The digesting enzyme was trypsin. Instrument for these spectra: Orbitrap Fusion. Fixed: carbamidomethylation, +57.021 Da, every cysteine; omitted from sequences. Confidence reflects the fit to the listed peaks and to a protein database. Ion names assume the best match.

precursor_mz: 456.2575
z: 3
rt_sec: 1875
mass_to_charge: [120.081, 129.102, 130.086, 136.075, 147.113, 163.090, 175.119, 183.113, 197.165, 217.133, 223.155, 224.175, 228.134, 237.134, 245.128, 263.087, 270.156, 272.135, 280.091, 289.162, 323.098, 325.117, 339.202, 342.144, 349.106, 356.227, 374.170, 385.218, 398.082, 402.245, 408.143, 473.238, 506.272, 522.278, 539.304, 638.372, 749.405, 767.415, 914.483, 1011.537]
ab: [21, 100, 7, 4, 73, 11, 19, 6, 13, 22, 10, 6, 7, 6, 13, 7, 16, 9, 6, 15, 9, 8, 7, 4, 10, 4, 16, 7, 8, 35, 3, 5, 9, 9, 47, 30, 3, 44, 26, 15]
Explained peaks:
m/z 175.119: y1+ +R
m/z 289.162: y2+ +N
m/z 402.245: y3+ +I
m/z 539.304: y4+ +H
m/z 270.156: y4++
m/z 638.372: y5+ +V
m/z 767.415: y6+ +E
m/z 914.483: y7+ +F
m/z 1011.537: y8+ +P
m/z 506.272: y8++
m/z 356.227: b3+ +KLN
m/z 272.135: y2-NH3+
m/z 385.218: y3-NH3+
m/z 522.278: y4-NH3+
m/z 749.405: y6-H2O+
m/z 224.175: b2-H2O+
m/z 339.202: b3-NH3+
m/z 217.133: PF-CO internal
m/z 228.134: LN internal
m/z 237.134: VH internal
m/z 245.128: PF internal
m/z 374.170: PFE internal
m/z 473.238: PFEV internal
m/z 120.081: imm. F
Top candidate: KLNPFEVHINR - 99%
Molecular formula: C62H99N19O16; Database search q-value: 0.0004; Order not fixed by the main ion series: K1-N3